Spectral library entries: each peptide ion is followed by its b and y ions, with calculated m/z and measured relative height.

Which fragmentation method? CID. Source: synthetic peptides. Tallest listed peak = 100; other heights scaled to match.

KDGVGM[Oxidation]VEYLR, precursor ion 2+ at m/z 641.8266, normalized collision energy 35
1154.551 : 100 "y10"
883.434 : 92 "y7"
1039.524 : 77 "y9"
451.266 : 48 "y3"
244.129 : 30 "b2"
679.377 : 29 "y5"
580.309 : 27 "y4"
832.387 : 24 "b8"
826.413 : 14 "y6"
1108.534 : 14 "b10"
577.779 : 13 "y10++"
400.219 : 12 "b4"
288.203 : 8 "y2"
982.503 : 8 "y8"
995.450 : 7 "b9"
703.344 : 6 "b7"
457.241 : 5 "b5"
604.276 : 5 "b6"
301.151 : 4 "b3"
520.266 : 3 "y9++"
554.771 : 3 "b10++"
491.755 : 2 "y8++"
413.710 : 1 "y6++"
416.697 : 1 "b8++"
442.221 : 1 "y7++"

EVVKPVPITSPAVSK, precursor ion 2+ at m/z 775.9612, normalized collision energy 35
1095.641 : 100 "y11"
899.520 : 30 "y9"
612.372 : 19 "y12++"
661.906 : 6 "y13++"
501.303 : 5 "y5"
652.403 : 5 "b6"
1050.619 : 4 "b10"
1223.736 : 4 "y12"
1317.778 : 4 "b13"
328.187 : 3 "b3"
588.335 : 3 "y6"
689.383 : 3 "y7"
711.440 : 3 "y14++"
862.540 : 3 "b8"
229.118 : 2 "b2"
456.282 : 2 "b4"
963.587 : 2 "b9"
998.588 : 2 "y10"
1218.709 : 2 "b12"
450.263 : 1 "y9++"
1404.810 : 1 "b14"

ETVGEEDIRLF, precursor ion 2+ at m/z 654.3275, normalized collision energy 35
435.271 : 100 "y3"
792.425 : 75 "y6"
539.282 : 63 "y9++"
978.489 : 58 "y8"
571.788 : 40 "b10++"
548.355 : 38 "y4"
663.382 : 38 "y5"
1029.485 : 26 "b9"
279.170 : 24 "y2"
645.273 : 23 "b6"
515.246 : 19 "b9++"
921.468 : 17 "y7"
1077.557 : 14 "y9"
873.384 : 13 "b8"
760.300 : 11 "b7"
516.230 : 10 "b5"
489.748 : 6 "y8++"
589.806 : 5 "y10++"
1142.569 : 5 "b10"
330.166 : 3 "b3"
231.098 : 2 "b2"
387.187 : 2 "b4"
396.716 : 2 "y6++"
461.237 : 2 "y7++"

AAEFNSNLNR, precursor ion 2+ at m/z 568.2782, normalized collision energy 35
717.364 : 100 "y6"
864.432 : 85 "y7"
603.321 : 79 "y5"
497.241 : 66 "y8++"
516.289 : 46 "y4"
289.162 : 42 "y2"
533.235 : 39 "b5"
272.124 : 32 "b3"
847.394 : 29 "b8"
402.246 : 27 "y3"
419.193 : 23 "b4"
993.475 : 20 "y8"
961.437 : 8 "b9"
175.119 : 7 "y1"
620.267 : 7 "b6"
432.720 : 6 "y7++"
734.310 : 5 "b7"
359.186 : 3 "y6++"

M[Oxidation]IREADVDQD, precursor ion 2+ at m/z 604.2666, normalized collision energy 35
537.748 : 100 "b9++"
831.403 : 83 "b7"
474.207 : 29 "y8++"
946.430 : 28 "b8"
377.130 : 19 "y3"
732.334 : 18 "b6"
947.406 : 15 "y8"
617.308 : 12 "b5"
262.103 : 8 "y2"
416.205 : 5 "b7++"
417.228 : 5 "b3"
476.199 : 5 "y4"
546.270 : 5 "b4"
791.305 : 4 "y7"
591.226 : 3 "y5"
366.671 : 2 "b6++"
530.749 : 2 "y9++"
662.263 : 2 "y6"
261.127 : 1 "b2"

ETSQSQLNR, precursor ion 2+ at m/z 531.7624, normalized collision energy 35
617.337 : 100 "y5"
402.246 : 54 "y3"
289.162 : 47 "y2"
416.717 : 16 "y7++"
175.119 : 11 "y1"
832.427 : 10 "y7"
446.188 : 7 "b4"
231.098 : 4 "b2"
467.241 : 3 "y8++"
745.395 : 3 "y6"
373.201 : 2 "y6++"
661.279 : 2 "b6"
774.363 : 2 "b7"
888.406 : 2 "b8"
318.130 : 1 "b3"

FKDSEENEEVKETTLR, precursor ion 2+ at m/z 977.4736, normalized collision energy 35
747.436 : 100 "y6"
839.892 : 89 "y14++"
782.378 : 87 "y13++"
1218.632 : 80 "y10"
846.504 : 77 "y7"
619.341 : 74 "y5"
1347.675 : 67 "y11"
1207.511 : 53 "b10"
490.298 : 49 "y4"
1104.589 : 40 "y9"
1563.750 : 29 "y13"
903.939 : 27 "y15++"
1108.443 : 26 "b9"
1678.777 : 26 "y14"
1335.606 : 25 "b11"
1464.649 : 19 "b12"
1779.828 : 17 "b15"
736.315 : 16 "b6"
607.272 : 14 "b5"
1476.718 : 13 "y12"
391.198 : 12 "b3"
850.358 : 11 "b7"
389.251 : 8 "y3"
674.341 : 7 "y11++"
609.820 : 6 "y10++"
1565.697 : 6 "b13"
738.862 : 5 "y12++"
783.352 : 5 "b13++"
288.203 : 4 "y2"
488.277 : 4 "y8++"
478.230 : 2 "b4"
1666.744 : 2 "b14"
554.725 : 1 "b9++"
604.259 : 1 "b10++"
668.307 : 1 "b11++"
979.400 : 1 "b8"

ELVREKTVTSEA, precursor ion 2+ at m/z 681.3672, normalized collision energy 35
955.557 : 100 "b8"
627.346 : 65 "b5"
636.843 : 57 "b11++"
755.441 : 54 "b6"
616.846 : 42 "y11++"
572.322 : 28 "b10++"
1056.605 : 25 "b9"
510.770 : 18 "y9++"
607.293 : 17 "y6"
243.134 : 12 "b2"
407.177 : 12 "y4"
856.489 : 11 "b7"
428.748 : 8 "b7++"
1119.600 : 8 "y10"
528.806 : 7 "b9++"
306.130 : 6 "y3"
735.388 : 5 "y7"
1143.637 : 5 "b10"
506.246 : 4 "y5"
560.304 : 4 "y10++"

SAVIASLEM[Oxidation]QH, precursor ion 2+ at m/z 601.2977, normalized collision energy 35
760.329 : 100 "y6"
831.367 : 76 "y7"
560.213 : 70 "y4"
442.266 : 52 "b5"
522.263 : 39 "y9++"
944.451 : 31 "y8"
431.171 : 30 "y3"
258.145 : 29 "b3"
673.297 : 29 "y5"
472.729 : 27 "y8++"
771.425 : 24 "b8"
371.229 : 21 "b4"
529.298 : 17 "b6"
642.382 : 16 "b7"
557.782 : 11 "y10++"
918.460 : 10 "b9"
284.135 : 6 "y2"
1046.519 : 5 "b10"
416.187 : 3 "y7++"
1043.519 : 3 "y9"
337.152 : 2 "y5++"
380.668 : 2 "y6++"

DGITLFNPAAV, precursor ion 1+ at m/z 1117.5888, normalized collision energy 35
1000.510 : 100 "b10"
929.473 : 36 "b9"
761.383 : 31 "b7"
832.456 : 12 "y8"
471.256 : 11 "y5"
618.325 : 10 "y6"
858.436 : 7 "b8"
647.340 : 5 "b6"
1002.562 : 5 "y10"
731.409 : 4 "y7"
357.213 : 3 "y4"
945.540 : 2 "y9"

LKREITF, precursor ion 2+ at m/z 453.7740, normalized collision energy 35
371.235 : 100 "b6++"
640.414 : 61 "b5"
380.218 : 42 "y3"
665.362 : 33 "y5"
267.134 : 32 "y2"
166.086 : 22 "y1"
397.232 : 21 "y6++"
741.462 : 14 "b6"
527.330 : 13 "b4"
320.711 : 7 "b5++"
398.287 : 5 "b3"
793.457 : 4 "y6"
242.186 : 3 "b2"
509.261 : 3 "y4"
264.169 : 2 "b4++"

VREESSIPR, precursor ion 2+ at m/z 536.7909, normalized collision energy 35
385.256 : 100 "y3"
514.262 : 60 "b4"
801.410 : 49 "b7"
817.405 : 49 "y7"
559.320 : 47 "y5"
688.362 : 33 "y6"
272.172 : 26 "y2"
175.119 : 21 "y1"
472.288 : 21 "y4"
601.294 : 16 "b5"
256.177 : 14 "b2"
487.257 : 12 "y8++"
898.463 : 12 "b8"
401.209 : 5 "b7++"
449.735 : 5 "b8++"
257.635 : 2 "b4++"
409.206 : 2 "y7++"